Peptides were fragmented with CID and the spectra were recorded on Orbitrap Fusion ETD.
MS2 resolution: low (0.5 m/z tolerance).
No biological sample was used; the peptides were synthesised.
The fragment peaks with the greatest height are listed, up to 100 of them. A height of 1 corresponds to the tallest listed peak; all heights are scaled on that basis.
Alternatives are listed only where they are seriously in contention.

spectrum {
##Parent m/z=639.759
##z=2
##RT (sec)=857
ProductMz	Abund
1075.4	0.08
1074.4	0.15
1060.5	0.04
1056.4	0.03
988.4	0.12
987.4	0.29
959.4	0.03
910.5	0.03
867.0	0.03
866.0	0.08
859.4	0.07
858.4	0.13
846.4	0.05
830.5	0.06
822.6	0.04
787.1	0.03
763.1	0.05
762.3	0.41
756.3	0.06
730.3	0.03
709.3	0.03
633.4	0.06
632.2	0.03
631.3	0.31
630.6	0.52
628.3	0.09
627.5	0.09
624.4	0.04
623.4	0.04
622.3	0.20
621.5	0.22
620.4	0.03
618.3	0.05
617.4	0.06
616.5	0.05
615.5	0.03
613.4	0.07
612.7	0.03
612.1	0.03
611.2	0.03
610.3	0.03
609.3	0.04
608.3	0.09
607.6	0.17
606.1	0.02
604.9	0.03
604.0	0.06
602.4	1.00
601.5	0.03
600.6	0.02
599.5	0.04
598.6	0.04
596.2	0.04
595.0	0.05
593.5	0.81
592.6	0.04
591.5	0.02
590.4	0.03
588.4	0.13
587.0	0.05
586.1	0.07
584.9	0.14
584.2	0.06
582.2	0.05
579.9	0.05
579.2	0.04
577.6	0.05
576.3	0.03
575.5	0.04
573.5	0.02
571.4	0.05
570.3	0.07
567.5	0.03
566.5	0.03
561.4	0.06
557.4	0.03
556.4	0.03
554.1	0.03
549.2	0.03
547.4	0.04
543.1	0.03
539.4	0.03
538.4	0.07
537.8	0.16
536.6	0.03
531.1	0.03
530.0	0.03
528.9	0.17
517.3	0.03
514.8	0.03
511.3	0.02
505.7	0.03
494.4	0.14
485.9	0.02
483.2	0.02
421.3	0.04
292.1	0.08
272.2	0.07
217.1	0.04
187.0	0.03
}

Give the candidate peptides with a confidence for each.
M[Oxidation]ATLHC[Carbamidomethyl]QESEG (99%)

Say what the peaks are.
187.0 = y2-18; 494.4 = b8^2; 528.9 = b9-18^2; 537.8 = b9^2; 549.2 = y5; 570.3 = b5; 602.4 = b10^2; 630.6 = p-18^2; 709.3 = y6; 730.3 = b6; 846.4 = y7; 858.4 = b7; 859.4 = b7 isotope; 987.4 = b8; 988.4 = b8 isotope; 1056.4 = b9-18; 1060.5 = y9; 1074.4 = b9; 1075.4 = b9 isotope

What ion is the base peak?
The peak at m/z 602.4 belongs to b10^2, i.e. the first 10 residues (MATLHCQESE), charge 2+.

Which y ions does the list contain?
y5, y6, y7 and y9.

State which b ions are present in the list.
b5, b6, b7, b8, b9 and b10.

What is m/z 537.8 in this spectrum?
m/z 537.8 = b9^2; the first 9 residues (MATLHCQES), charge 2+.